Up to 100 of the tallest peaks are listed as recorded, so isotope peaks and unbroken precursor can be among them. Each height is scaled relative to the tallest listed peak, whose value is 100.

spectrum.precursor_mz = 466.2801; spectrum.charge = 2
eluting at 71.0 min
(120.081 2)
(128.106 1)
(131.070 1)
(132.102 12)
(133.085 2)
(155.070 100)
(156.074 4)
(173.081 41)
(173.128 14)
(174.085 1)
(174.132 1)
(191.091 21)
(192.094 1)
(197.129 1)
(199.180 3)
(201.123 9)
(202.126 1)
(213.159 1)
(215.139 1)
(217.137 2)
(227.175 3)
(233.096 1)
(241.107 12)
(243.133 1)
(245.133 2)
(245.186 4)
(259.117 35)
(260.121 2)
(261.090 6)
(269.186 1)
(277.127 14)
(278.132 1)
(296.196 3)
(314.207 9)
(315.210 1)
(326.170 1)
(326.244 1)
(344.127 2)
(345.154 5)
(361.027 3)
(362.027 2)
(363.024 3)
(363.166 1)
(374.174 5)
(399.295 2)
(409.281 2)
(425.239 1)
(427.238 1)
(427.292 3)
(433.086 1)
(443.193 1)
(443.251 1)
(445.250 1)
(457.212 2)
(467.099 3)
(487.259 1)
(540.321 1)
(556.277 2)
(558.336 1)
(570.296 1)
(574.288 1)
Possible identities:
* TVLIMELI 99%
Mods: none; Intensity explained: 18%; Organism: Mus musculus; Observed mass: 930.546 Da; Stretches of unproven order: T1-V2
Annotated peaks: 132.102 is y1, 173.128 is a2, 174.132 is a2 isotope, 201.123 is b2, 202.126 is b2 isotope, 227.175 is y2-H2O, 245.186 is y2, 296.196 is b3-H2O, 314.207 is b3, 315.210 is b3 isotope, 399.295 is a4, 409.281 is b4-H2O, 427.292 is b4, 487.259 is y4-H2O, 540.321 is b5-H2O, 558.336 is b5

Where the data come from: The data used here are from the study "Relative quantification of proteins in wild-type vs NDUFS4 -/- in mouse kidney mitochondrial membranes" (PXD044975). Sample source (organism): Mus musculus. Sample details: material: kidney mitochondrial membranes; genotype: Ndufs4 knockout (-/-); health: Leigh syndrome model; time: age 4-5 weeks. enzyme=trypsin. Acquisition details: instrument Q Exactive HF, fragmentation HCD.